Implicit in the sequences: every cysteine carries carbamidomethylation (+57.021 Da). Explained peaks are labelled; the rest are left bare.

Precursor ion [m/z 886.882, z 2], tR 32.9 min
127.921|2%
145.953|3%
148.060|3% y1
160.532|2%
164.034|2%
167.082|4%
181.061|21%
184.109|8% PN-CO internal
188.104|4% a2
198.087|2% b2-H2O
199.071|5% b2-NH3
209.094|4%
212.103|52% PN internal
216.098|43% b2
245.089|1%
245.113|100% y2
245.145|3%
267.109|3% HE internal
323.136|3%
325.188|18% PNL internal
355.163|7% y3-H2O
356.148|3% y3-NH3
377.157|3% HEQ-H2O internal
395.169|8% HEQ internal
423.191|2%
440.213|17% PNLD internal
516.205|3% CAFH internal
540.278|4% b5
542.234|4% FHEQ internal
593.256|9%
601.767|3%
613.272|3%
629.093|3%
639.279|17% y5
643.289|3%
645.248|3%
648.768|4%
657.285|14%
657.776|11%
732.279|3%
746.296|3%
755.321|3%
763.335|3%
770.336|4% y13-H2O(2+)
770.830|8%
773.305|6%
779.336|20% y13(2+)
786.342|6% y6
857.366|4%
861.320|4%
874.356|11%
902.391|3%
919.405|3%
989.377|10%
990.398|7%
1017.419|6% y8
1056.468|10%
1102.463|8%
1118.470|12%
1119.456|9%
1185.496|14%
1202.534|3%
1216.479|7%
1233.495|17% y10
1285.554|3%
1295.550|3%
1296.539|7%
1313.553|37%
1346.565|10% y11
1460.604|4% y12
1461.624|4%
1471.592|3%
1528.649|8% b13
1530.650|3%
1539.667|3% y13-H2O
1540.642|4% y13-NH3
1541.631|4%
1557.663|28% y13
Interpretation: SQPNLDTCAFHEQPE
Confidence: 99%
Lower-ranked matches: -
Modified residues: only the fixed ones
Calculated monoisotopic mass: 1771.7472 Da
Cleavage: one end was not made by the enzyme
Residues whose order the peaks leave open: S1-Q2, D6-T7, C8-A9, H11-Q13

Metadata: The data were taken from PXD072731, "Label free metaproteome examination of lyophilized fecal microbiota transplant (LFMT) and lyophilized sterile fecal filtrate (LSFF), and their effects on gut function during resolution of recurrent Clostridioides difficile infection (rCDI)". In terms of species, the sample is from Homo sapiens. The digest was prepared with trypsin. Acquisition details: instrument Orbitrap Exploris 480, fragmentation HCD.